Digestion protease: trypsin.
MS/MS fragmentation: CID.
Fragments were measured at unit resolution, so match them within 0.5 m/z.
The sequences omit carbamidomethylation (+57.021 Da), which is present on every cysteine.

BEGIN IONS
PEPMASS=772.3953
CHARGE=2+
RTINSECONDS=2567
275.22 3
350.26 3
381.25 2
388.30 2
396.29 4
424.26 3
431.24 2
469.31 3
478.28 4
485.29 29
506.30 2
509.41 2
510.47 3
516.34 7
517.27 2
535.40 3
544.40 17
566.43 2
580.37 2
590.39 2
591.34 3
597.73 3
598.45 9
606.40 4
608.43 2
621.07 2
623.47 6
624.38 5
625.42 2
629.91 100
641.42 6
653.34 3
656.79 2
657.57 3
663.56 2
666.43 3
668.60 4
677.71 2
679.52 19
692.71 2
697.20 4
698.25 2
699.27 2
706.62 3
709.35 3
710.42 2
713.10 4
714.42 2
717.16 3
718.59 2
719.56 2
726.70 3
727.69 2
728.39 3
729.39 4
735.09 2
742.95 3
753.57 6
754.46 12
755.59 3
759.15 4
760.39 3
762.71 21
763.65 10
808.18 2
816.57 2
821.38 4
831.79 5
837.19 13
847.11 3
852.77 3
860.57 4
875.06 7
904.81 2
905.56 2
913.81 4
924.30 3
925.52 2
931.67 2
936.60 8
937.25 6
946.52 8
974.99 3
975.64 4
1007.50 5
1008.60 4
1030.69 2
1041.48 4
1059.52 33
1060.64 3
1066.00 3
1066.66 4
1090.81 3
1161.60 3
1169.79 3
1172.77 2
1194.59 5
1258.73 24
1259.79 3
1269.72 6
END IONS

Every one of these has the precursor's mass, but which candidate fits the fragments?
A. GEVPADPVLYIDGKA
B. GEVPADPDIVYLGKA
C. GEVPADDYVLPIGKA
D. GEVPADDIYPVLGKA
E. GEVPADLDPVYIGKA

Answer C: GEVPADDYVLPIGKA. b and y ions matched in the spectrum: 11 for A, 12 for B, 18 for C, 12 for D and 11 for E.

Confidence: high
Labelled peaks:
y3: 275.22
y4: 388.30
y5: 485.29
y6: 598.45
y12^2: 629.91
y13^2 or y7-18: 679.52
y8: 860.57
b9: 946.52
y9: 975.64
b10: 1059.52
b10 isotope: 1060.64
y11: 1161.60
y12: 1258.73
y12 isotope: 1259.79
b12: 1269.72